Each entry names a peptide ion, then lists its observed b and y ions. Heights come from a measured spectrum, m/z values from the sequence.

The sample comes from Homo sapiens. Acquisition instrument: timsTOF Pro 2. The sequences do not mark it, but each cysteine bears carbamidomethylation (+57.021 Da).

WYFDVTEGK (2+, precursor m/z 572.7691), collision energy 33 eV
	350.150 | 42 b2
	434.225 | 100 y4
	533.293 | 18 y5
	612.245 | 47 b4
	648.320 | 42 y6
	795.388 | 29 y7
	958.452 | 26 y8

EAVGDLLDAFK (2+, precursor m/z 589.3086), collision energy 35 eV
	201.087 | 10 b2
	294.181 | 13 y2
	300.155 | 25 b3
	357.177 | 14 b4
	365.218 | 14 y3
	472.204 | 31 b5
	480.245 | 74 y4
	585.288 | 17 b6
	593.329 | 45 y5
	698.372 | 13 b7
	706.413 | 18 y6
	813.399 | 11 b8
	821.440 | 28 y7
	878.462 | 100 y8
	884.436 | 10 b9
	977.530 | 13 y9
	1048.567 | 8 y10

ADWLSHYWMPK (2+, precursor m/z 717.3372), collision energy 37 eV
	244.166 | 84 y2
	373.151 | 31 b3
	375.206 | 37 y3
	486.235 | 78 b4
	561.285 | 33 y4
	573.267 | 25 b5
	710.326 | 79 b6
	724.349 | 84 y5
	861.408 | 75 y6
	873.389 | 100 b7
	948.440 | 62 y7
	1059.468 | 35 b8
	1061.524 | 32 y8
	1190.509 | 44 b9

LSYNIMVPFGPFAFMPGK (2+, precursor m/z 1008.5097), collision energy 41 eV
	301.187 | 100 y3
	478.230 | 38 b4
	591.314 | 15 b5
	821.423 | 37 b7
	894.454 | 20 y8
	918.475 | 21 b8
	951.476 | 24 y9
	1195.597 | 27 y11

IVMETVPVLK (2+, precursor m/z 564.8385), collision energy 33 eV
	213.160 | 100 b2
	456.318 | 58 y4
	555.386 | 34 y5
	574.291 | 52 b5
	656.434 | 48 y6
	785.477 | 66 y7
	916.517 | 23 y8
	1015.586 | 43 y9

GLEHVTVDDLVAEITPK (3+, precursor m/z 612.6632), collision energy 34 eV
	244.166 | 50 y2
	294.174 | 15 y5(2+)
	300.155 | 24 b3
	345.213 | 27 y3
	437.214 | 39 b4
	458.297 | 46 y4
	483.730 | 16 b9(2+)
	536.283 | 48 b5
	540.272 | 40 b10(2+)
	587.340 | 34 y5
	637.330 | 22 b6
	658.377 | 100 y6
	736.399 | 9 b7
	757.445 | 34 y7
	833.438 | 21 y15(2+)
	851.426 | 9 b8
	870.529 | 20 y8
	966.453 | 37 b9
	1079.537 | 39 b10
	1100.583 | 10 y10
	1178.605 | 8 b11

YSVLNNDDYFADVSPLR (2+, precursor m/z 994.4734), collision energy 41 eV
	350.171 | 56 b3
	385.256 | 77 y3
	463.255 | 35 b4
	472.288 | 100 y4
	571.356 | 59 y5
	577.298 | 51 b5
	686.383 | 57 y6
	691.341 | 37 b6
	757.420 | 52 y7
	806.368 | 21 b7
	904.489 | 9 y8
	1067.552 | 77 y9
	1084.458 | 53 b9
	1182.579 | 36 y10
	1297.606 | 55 y11
	1516.659 | 74 b13
	1525.692 | 60 y13

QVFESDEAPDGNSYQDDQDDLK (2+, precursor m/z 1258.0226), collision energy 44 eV
	490.251 | 86 y4
	591.277 | 44 b5
	835.347 | 100 b7
	848.363 | 56 y7
	906.384 | 39 b8
	976.422 | 83 y8
	1118.464 | 54 b10
	1609.661 | 61 y14

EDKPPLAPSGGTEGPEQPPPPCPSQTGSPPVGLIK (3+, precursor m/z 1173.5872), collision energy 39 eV
	723.476 | 57 y7
	751.398 | 22 b7
	866.459 | 80 y17(2+)
	914.985 | 100 y18(2+)
	1096.636 | 50 y11
	1120.573 | 75 y22(2+)
	1150.574 | 50 b12

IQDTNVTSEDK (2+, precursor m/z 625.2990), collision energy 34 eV
	262.140 | 99 y2
	458.225 | 15 b4
	478.214 | 100 y4
	579.262 | 79 y5
	671.336 | 73 b6
	893.421 | 35 y8
	1008.448 | 41 y9
	1136.507 | 86 y10